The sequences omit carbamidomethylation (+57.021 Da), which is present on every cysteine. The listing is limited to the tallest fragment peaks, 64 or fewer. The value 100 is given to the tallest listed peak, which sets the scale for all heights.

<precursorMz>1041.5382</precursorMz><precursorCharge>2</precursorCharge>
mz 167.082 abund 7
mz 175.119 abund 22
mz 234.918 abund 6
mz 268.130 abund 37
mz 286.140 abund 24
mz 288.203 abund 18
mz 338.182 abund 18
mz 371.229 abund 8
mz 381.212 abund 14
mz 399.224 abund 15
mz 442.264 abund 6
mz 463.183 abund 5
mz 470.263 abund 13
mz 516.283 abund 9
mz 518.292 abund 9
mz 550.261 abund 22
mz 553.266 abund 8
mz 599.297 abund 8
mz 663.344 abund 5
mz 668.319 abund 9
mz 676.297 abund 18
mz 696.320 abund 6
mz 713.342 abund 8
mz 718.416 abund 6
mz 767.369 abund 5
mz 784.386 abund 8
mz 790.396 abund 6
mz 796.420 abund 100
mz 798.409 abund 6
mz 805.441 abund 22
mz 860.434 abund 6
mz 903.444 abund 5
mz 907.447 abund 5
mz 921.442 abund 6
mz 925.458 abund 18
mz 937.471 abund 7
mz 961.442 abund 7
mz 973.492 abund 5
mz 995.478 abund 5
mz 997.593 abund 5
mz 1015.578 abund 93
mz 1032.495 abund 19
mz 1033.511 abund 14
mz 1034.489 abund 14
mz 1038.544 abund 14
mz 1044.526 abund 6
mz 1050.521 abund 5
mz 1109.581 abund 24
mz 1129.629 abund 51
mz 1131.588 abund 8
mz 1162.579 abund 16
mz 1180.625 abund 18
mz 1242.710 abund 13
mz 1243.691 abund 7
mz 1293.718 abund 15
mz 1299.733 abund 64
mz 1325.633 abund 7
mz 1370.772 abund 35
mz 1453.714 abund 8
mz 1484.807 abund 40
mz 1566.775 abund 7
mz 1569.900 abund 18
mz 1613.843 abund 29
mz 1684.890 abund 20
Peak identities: 175.119 y1; 338.182 y2; 550.261 y4; 663.344 y5; 921.442 y7; 1162.579 y9; 1325.633 y10; 1453.714 y11; 1566.775 y12; 516.283 b5; 903.444 b8-NH3; 1015.578 b9-H2O
What it could be:
1. ASPFLLQYIQEEIPDYR (very likely)
Mods: none; Calculated monoisotopic mass: 2081.0470 Da; Precursor mass error: +7.1 ppm; Measured neutral mass: 2081.062 Da; Residues the ladder does not order: A1-L5, I9-Q10, P14-D15

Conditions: The study covers Homo sapiens and Mus musculus. Sample details: strain: hiPSC-derived induced neurons; material: induced neurons; time: 3 weeks; extract: postsynaptic density fraction. The peptides result from digestion with trypsin. Instrument used: Q Exactive. Fragmentation used: HCD.